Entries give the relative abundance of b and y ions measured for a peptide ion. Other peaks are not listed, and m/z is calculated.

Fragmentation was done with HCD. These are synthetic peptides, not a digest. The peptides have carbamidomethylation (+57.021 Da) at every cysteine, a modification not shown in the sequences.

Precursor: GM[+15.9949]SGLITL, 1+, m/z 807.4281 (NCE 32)
• 205.0641	2800 [b2]
• 233.1496	2500 [y2]
• 292.0962	1800 [b3]
• 346.2336	500 [y3]
• 349.1176	3000 [b4]
• 462.2017	9999 [b5]
• 575.2858	2700 [b6]
• 676.3334	800 [b7]

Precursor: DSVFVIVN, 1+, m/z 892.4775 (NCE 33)
• 133.0608	500 [y1]
• 203.0663	600 [b2]
• 232.1292	1400 [y2]
• 302.1347	7900 [b3]
• 345.2133	300 [y3]
• 449.2031	9999 [b4]
• 548.2715	5800 [b5]
• 661.3555	1100 [b6]

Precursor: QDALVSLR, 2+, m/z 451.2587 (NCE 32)
• 175.1190	2199 [y1]
• 244.0928	1200 [b2]
• 288.2030	600 [y2]
• 294.1974	100 [y5^2+]
• 315.1299	1000 [b3]
• 375.2350	7699 [y3]
• 428.2140	100 [b4]
• 474.3035	9999 [y4]
• 587.3875	3200 [y5]
• 658.4246	4599 [y6]
• 773.4516	1700 [y7]